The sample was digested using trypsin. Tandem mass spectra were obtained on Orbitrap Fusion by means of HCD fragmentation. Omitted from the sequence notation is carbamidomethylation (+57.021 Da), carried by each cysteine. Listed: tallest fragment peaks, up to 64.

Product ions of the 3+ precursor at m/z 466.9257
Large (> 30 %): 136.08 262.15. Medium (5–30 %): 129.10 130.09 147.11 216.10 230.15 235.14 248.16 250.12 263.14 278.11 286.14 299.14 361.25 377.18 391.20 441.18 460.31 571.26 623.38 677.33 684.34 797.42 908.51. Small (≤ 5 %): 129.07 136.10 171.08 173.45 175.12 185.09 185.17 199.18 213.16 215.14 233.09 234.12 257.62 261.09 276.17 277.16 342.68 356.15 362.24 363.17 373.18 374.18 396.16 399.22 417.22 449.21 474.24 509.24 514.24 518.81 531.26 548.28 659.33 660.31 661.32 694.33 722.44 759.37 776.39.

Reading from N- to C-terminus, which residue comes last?
K, lysine.

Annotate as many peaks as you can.
147.11,y1+
248.16,y2+
361.25,y3+
460.31,y4+
623.38,y5+
722.44,y6+
908.51,y8+
518.81,y9++
216.10,b2+
363.17,b3+
548.28,b5+
677.33,b6+
776.39,b7+
129.10,y1-H2O+
130.09,y1-NH3+
230.15,y2-H2O+
474.24,b4-NH3+
531.26,b5-NH3+
660.31,b6-NH3+
759.37,b7-NH3+
185.17,internal VL-CO
213.16,internal VL
215.14,internal LT
276.17,internal FK
286.14,internal GEV
136.08,Y immonium

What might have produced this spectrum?
1. TNFKGEVYVLTK [confident, 99%]

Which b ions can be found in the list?
b2, b3, b5, b6 and b7.

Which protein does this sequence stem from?
Elongation factor Tu (tuf, Q8R603), residues 303 to 314.

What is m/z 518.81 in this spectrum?
The peak at m/z 518.81 is assigned to y9++, which represents the last 9 residues (KGEVYVLTK), charge 2+.